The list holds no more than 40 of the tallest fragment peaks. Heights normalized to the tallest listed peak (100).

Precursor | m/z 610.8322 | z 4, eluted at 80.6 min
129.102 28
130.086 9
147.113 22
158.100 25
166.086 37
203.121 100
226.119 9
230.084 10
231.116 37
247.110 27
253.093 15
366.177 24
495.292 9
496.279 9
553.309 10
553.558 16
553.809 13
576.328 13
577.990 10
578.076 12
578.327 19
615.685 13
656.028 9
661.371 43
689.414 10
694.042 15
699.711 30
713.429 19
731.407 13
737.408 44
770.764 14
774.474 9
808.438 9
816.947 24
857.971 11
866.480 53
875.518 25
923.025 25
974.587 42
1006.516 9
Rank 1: MVLDHLVIQRMDTTGRTVLNK [90%]
Precursor mass error: -3.8 ppm
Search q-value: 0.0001
Protein match: Chromodomain-helicase-DNA-binding protein 1 (LOC113496403, A0A7E5VSS0)
Location: 920-940
Organism: Trichoplusia ni
Identified fragments:
y1	147.113
y9(2+)	495.292
y14(2+)	816.947
y15(2+)	866.480
y15(3+)	577.990
y16(2+)	923.025
y16(3+)	615.685
y17(3+)	661.371
y18(3+)	699.711
y19(3+)	737.408
y19(4+)	553.309
y20(4+)	578.076
b2	231.116
b7	808.438
y1-H2O	129.102
y1-NH3	130.086
y6-NH3	713.429
y15-NH3(2+)	857.971
a2	203.121
int. DH	253.093
int. LDH	366.177
y19(4+) iso1	553.558
y19(4+) iso2	553.809
y20(4+) iso1	578.327

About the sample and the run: Sampled organism(s): Trichoplusia ni. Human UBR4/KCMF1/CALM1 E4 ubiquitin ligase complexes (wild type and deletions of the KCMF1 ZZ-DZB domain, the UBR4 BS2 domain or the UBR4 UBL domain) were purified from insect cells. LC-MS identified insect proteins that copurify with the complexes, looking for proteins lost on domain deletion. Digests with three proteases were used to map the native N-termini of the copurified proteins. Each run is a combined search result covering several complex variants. The sample: strain: High Five cells; material: purified recombinant human UBR4/KCMF1/CALM1 complex with copurified insect proteins; extract: HisTrap affinity and size-exclusion purification. Digestion was done with trypsin. Mass spectrometer Orbitrap Exploris 480, fragmentation HCD.